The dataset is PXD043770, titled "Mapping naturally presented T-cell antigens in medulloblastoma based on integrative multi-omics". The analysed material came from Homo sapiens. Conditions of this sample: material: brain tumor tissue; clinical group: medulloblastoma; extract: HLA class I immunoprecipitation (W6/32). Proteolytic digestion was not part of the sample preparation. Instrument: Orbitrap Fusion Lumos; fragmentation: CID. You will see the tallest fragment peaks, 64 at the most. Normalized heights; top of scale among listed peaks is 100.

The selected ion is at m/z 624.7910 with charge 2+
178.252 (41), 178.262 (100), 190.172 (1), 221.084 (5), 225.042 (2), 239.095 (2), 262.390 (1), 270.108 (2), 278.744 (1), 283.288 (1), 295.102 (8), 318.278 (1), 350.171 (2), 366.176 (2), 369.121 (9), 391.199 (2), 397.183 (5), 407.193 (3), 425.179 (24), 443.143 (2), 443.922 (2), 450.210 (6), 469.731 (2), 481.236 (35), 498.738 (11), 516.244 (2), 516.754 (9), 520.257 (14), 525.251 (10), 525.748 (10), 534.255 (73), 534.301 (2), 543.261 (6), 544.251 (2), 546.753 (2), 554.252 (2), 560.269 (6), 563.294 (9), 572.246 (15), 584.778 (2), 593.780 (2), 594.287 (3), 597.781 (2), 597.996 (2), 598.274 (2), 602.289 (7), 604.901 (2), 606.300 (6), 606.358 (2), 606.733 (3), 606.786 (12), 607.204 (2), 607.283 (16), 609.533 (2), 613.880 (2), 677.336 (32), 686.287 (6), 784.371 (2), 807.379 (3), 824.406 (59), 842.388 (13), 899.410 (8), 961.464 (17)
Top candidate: (ac)-SSAHFNRGPAY
How sure: confident
Runners-up: none
Chemical formula: C55H77N17O17 | Calculated monoisotopic mass: 1247.5683 Da | Precursor mass error: -0.7 ppm | Share of listed intensity explained: 56% | Protein match: Calponin-1 (CNN1, P51911) | Order taken from the database: none
Fragment annotation:
m/z 350.17: y3
m/z 407.19: y4
m/z 563.29: y5
m/z 677.34: y6
m/z 824.41: y7
m/z 961.46: y8
m/z 481.24: y8 2+
m/z 516.75: y9 2+
m/z 560.27: y10 2+
m/z 425.18: b4
m/z 572.25: b5
m/z 686.29: b6
m/z 842.39: b7
m/z 899.41: b8
m/z 450.21: b8 2+
m/z 498.74: b9 2+
m/z 534.26: b10 2+
m/z 807.38: y7-NH3
m/z 270.11: b3-H2O
m/z 525.25: b10-H2O 2+
m/z 397.18: a4
m/z 544.25: a5
m/z 525.75: b10-H2O 2+ M+1